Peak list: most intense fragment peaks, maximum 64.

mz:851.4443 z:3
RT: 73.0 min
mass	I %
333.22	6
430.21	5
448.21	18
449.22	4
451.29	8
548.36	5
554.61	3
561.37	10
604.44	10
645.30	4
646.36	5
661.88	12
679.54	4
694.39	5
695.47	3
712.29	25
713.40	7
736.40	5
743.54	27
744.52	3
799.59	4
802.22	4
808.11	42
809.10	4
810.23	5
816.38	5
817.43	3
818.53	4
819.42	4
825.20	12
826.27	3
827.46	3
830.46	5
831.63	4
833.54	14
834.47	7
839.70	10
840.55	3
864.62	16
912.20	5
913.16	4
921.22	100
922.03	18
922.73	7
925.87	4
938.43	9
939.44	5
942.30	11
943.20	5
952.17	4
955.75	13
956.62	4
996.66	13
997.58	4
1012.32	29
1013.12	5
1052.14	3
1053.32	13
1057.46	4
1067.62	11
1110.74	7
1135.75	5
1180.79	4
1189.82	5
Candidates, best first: {"[TMTpro]-NLNEK[TMTpro]DYELLC[Trioxidation]LDGTR": "probable"}
Calculated mass: 2551.3085 Da | Explained intensity: 56% | Bonds covered: 10 of 15 | Protein: Serotransferrin (TF, P02787) | Location: 572-587 | Precursor neutral mass: 2551.311 Da | Order taken from the database: N1-N3, E4-K5, G14-R16
Peaks accounted for: 333.22 y3, 448.21 y4, 561.37 y5, 712.29 y6, 938.43 y8, 646.36 b3, 604.44 b5 2+, 661.88 b6 2+, 743.54 b7 2+, 808.11 b8 2+, 864.62 b9 2+, 921.22 b10 2+, 996.66 b11 2+, 1053.32 b12 2+, 1110.74 b13 2+, 430.21 y4-H2O, 1067.62 y15 2+ or y9, 449.22 y4 13C, 713.40 y6 13C, 939.44 y8 13C

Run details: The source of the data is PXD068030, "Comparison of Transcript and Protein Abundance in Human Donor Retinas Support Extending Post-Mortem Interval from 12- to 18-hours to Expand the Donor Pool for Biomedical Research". Source species: Homo sapiens. Conditions of this sample: material: retina (macular punch inferior to fovea); mixed in multiplex: post-mortem interval 12 h and 18 h, 7 donors; fraction: high pH fraction 23% acetonitrile. Protease used: trypsin. Note that the data were acquired on Orbitrap Eclipse with CID fragmentation. Fragments were measured at unit resolution, so match them within 0.5 m/z.